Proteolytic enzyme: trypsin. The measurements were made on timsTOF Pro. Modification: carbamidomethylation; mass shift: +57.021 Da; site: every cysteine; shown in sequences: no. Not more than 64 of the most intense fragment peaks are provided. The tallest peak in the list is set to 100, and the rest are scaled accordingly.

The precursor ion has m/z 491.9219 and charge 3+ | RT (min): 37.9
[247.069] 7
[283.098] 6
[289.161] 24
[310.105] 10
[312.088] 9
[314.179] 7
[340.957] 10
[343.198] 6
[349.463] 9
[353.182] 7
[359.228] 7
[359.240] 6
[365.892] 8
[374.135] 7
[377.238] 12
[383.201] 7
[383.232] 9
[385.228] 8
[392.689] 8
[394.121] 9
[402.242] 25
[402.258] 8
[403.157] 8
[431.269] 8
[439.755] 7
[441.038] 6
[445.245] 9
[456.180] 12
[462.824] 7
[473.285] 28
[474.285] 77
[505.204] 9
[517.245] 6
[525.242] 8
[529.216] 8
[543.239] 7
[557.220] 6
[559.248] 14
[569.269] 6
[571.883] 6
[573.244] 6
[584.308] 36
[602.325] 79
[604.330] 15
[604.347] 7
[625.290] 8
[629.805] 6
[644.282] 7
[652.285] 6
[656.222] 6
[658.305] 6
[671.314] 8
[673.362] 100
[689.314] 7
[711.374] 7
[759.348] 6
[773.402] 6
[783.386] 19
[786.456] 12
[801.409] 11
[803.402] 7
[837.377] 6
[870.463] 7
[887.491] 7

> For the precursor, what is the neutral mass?
1472.744 Da, the result of (m/z minus 1.00728) times 3.

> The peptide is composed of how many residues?
It has 14 residues.

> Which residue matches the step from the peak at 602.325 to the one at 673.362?
For a gap of 71.037, the match is alanine (A), with residue mass 71.037.

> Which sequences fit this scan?
AGDETLTLAEALNR, confident, 99%

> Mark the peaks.
m/z 289.161: y2
m/z 402.242: y3
m/z 473.285: y4
m/z 602.325: y5
m/z 673.362: y6
m/z 786.456: y7
m/z 887.491: y8
m/z 801.409: b8
m/z 584.308: y5-H2O
m/z 870.463: y8-NH3
m/z 456.180: b5-H2O
m/z 783.386: b8-H2O
m/z 773.402: a8

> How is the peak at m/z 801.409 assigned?
It is b8 at m/z 801.409: the first 8 residues (AGDETLTL), charge 1+.

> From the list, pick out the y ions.
y2, y3, y4, y5, y6, y7 and y8.